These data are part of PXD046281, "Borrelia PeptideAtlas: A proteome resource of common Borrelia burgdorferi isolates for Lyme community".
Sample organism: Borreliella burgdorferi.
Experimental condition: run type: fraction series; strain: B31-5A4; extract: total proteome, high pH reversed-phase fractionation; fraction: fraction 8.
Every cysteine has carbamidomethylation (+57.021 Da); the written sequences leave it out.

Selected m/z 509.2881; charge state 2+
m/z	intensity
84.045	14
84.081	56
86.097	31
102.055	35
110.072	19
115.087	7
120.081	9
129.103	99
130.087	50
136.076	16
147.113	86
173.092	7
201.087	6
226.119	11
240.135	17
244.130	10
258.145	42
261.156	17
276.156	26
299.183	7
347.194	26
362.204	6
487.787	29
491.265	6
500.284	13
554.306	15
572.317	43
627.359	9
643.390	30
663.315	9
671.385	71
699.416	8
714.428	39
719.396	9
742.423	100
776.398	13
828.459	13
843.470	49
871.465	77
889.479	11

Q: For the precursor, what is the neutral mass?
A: 1016.562 Da = 2 × (m/z − 1.00728).

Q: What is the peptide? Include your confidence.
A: KN[Deamidated]QISGLEK, high

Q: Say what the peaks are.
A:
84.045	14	immonium E-H2O
84.081	56	immonium K-NH3
86.097	31	immonium L/I
102.055	35	immonium E
110.072	19	n/a
115.087	7	n/a
120.081	9	n/a
129.103	99	y1-H2O
130.087	50	y1-NH3
136.076	16	n/a
147.113	86	y1
173.092	7	n/a
201.087	6	n/a
226.119	11	b2-H2O
240.135	17	n/a
244.130	10	b2
258.145	42	y2-H2O
261.156	17	n/a
276.156	26	y2
299.183	7	n/a
347.194	26	n/a
362.204	6	n/a
487.787	29	n/a
491.265	6	n/a
500.284	13	precursor-H2O 2+
554.306	15	b5-H2O
572.317	43	b5
627.359	9	n/a
643.390	30	n/a
663.315	9	n/a
671.385	71	n/a
699.416	8	n/a
714.428	39	a7
719.396	9	n/a
742.423	100	b7
776.398	13	n/a
828.459	13	n/a
843.470	49	a8
871.465	77	b8
889.479	11	y8